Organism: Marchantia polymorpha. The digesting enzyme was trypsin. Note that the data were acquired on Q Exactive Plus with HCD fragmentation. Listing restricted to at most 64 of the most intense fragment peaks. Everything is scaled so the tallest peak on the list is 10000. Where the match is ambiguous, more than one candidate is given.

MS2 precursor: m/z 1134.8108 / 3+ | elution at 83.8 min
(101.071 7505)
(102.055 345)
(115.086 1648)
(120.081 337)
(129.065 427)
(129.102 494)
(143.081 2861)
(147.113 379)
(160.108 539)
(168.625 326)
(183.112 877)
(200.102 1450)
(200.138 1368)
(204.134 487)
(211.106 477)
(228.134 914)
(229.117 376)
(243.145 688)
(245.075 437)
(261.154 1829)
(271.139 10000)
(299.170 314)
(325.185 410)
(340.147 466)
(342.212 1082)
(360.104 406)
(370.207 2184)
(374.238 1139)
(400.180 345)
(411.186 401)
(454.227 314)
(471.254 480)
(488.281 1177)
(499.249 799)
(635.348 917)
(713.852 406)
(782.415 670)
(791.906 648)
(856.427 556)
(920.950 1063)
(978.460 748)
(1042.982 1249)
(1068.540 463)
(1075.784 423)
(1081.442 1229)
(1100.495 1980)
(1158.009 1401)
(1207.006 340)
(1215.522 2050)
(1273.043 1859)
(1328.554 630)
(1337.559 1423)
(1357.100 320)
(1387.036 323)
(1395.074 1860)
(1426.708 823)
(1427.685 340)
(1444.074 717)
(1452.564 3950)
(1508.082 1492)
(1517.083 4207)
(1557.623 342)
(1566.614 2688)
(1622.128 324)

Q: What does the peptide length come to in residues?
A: Residue count: 30.

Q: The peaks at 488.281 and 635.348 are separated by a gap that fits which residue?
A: A residue mass of 147.068, that of phenylalanine (F), matches the observed gap of 147.067.

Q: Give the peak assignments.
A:
y(1) +K	147.113
y(2) +G	204.134
y(3) +G	261.154
y(4) +L	374.238
y(5) +N	488.281
y(6) +F	635.348
y(7) +F	782.415
y(10) +GTQ	1068.540
y(13) +PNF	1426.708
y(13)^2	713.852
y(14)^2 +R	791.906
y(15)^2 +E	856.427
y(16)^2 +E	920.950
y(17)^2 +D	978.460
y(18)^2 +E	1042.982
y(19)^2 +D	1100.495
y(20)^2 +D	1158.009
y(21)^2 +D	1215.522
y(22)^2 +D	1273.043
y(23)^2 +E	1337.559
y(24)^2 +D	1395.074
b(2) +AA	143.081
b(3) +Q	271.139
b(4) +V	370.207
b(5) +E	499.249
y(1)-18	129.102
y(5)-17	471.254
y(21)-17^2	1207.006
y(23)-18^2	1328.554
y(25)-17^2	1444.074
y(27)-18^2	1557.623
a(2)	115.086
a(3)	243.145
a(4)	342.212
AQ internal	200.102
QV-28 internal	200.138
VE-18 internal	211.106
QV internal	228.134
VE internal	229.117
ED internal	245.075
AQV internal	299.170
EDD internal	360.104
Q immonium	101.071
E immonium	102.055
F immonium	120.081

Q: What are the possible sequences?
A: AAQVEDDEDDDDEDEERPNFGTQFFNLGGK 0.99

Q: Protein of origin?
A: NAD(P)-binding domain-containing protein (AXG93_960s1210, A0A176VIE5), residues 115 to 144.

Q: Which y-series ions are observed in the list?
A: y1, y2, y3, y4, y5, y6, y7, y10, y13, y14, y15, y16, y17, y18, y19, y20, y21, y22, y23 and y24.